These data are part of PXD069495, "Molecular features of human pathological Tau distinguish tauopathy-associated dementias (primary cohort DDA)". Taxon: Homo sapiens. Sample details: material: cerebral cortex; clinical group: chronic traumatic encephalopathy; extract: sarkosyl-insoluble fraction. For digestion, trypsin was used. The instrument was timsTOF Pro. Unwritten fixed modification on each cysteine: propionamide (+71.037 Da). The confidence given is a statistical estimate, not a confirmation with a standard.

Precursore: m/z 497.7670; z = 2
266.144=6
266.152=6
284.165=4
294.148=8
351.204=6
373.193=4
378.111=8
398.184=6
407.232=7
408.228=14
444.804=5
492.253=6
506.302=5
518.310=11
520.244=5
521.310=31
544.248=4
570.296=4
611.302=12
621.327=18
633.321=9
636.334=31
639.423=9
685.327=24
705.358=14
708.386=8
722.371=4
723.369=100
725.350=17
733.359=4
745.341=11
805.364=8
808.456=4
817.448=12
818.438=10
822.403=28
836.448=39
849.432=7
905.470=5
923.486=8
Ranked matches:
- ASLSDIGFGK (very strong)
Elemental formula: C44H71N11O15
Theoretical neutral mass: 993.5131 Da
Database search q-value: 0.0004
Protein's organism: Homo sapiens
Measured neutral mass: 993.519 Da
Fragment ions:
351.204  y3+ +FGK
408.228  y4+ +G
521.310  y5+ +I
636.334  y6+ +D
723.369  y7+ +S
836.448  y8+ +L
923.486  y9+ +S
705.358  y7-H2O+
818.438  y8-H2O+
905.470  y9-H2O+